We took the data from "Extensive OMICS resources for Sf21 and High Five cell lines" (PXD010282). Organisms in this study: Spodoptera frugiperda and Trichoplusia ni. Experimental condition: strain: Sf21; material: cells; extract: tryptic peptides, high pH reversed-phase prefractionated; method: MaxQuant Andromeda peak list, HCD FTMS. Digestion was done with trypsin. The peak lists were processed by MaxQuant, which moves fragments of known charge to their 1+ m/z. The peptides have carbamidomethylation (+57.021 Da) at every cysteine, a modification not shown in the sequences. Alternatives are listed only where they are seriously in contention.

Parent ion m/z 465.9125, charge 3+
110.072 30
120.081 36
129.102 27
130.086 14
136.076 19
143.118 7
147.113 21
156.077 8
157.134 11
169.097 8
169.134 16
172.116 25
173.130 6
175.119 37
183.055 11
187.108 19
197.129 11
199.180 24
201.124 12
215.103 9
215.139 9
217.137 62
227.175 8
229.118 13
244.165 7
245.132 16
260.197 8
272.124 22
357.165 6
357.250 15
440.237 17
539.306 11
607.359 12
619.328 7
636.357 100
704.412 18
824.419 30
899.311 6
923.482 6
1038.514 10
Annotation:
y1 +R	175.119
y3 +QH	440.237
y4 +V	539.306
y5 +P	636.357
y7 +GM	824.419
y8 +V	923.482
y9 +D	1038.514
b2 +ML	245.132
y5-NH3	619.328
a2	217.137
internal PV-CO	169.134
internal DV-CO	187.108
internal PV	197.129
internal LI-CO	199.180
internal ID-CO	201.124
internal DV	215.103
internal LI	227.175
internal ID	229.118
internal DVG	272.124
imm(H)	110.072
First choice: MLIDVGMPVQHR (secure, 99%)
Chemical formula: C60H102N18O16S2; Theoretical neutral mass: 1394.7163 Da; Precursor error: -0.4 ppm; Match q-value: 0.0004; Cleavage: one end was not made by the enzyme; Order not shown by the fragments: M1-L2, G6-M7, Q10-H11